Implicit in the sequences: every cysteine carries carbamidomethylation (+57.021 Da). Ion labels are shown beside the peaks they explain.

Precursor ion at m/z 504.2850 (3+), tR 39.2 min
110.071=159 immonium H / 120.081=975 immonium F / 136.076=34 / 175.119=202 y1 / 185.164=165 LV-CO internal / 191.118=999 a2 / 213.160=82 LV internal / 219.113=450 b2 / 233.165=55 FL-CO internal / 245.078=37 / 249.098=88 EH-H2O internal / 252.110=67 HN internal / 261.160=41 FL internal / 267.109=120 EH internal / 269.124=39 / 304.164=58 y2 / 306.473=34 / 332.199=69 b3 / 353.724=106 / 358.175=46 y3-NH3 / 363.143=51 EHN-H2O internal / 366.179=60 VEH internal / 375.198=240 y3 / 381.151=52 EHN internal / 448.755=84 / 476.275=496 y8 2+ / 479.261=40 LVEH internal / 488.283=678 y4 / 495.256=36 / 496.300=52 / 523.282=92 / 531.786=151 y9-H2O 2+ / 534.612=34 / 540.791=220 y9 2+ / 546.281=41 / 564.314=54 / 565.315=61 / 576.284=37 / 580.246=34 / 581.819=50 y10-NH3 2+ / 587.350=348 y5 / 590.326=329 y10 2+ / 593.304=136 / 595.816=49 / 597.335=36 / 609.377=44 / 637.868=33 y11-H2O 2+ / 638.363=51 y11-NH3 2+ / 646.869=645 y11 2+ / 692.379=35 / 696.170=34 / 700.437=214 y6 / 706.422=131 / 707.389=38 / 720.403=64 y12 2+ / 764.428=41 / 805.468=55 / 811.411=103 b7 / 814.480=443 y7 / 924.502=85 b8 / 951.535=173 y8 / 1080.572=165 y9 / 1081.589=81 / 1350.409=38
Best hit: AFLVEHNLVLAER (prob. 0.99)
PTMs: none | Molecular formula: C69H111N19O19 | Calculated mass: 1509.8304 Da | Precursor error: +1.9 ppm | Bond coverage: 12 of 12 | Precursor neutral mass: 1509.833 Da | Order not shown by the fragments: none

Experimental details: Conditions of this sample: run type: standard. The experiment used HCD for fragmentation. The peptides are synthetic standards.